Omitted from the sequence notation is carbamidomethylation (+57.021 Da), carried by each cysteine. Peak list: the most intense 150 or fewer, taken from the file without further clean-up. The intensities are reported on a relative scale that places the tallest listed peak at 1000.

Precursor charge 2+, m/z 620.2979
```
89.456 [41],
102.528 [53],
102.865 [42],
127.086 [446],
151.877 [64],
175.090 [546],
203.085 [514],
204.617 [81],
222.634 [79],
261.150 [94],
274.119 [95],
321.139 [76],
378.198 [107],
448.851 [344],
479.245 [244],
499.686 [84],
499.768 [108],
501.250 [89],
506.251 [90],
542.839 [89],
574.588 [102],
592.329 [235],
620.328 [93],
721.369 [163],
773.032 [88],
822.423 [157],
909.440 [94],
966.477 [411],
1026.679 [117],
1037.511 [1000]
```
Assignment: AMAGSTEITSGSK
Probability: 99%
Next best: none
Modified residues: none
Calculated monoisotopic mass: 1238.5813 Da
Error: -0.0 ppm
Backbone bonds with an ion: 8 of 12
Protein match: Surface antigen, putative (TDE_2735, Q73J41)
Position in protein: 59-71
Taxon: Treponema denticola
Stretches of unproven order: A1-M2, S10-K13
Identified fragments:
175.090: a2
203.085: b2
274.119: b3
378.198: y4
479.245: y5
592.329: y6
721.369: y7
822.423: y8
909.440: y9
966.477: y10
1037.511: y11

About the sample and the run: Enzyme: trypsin. Recorded on LTQ Orbitrap. The peak lists were processed by MaxQuant, which moves fragments of known charge to their 1+ m/z.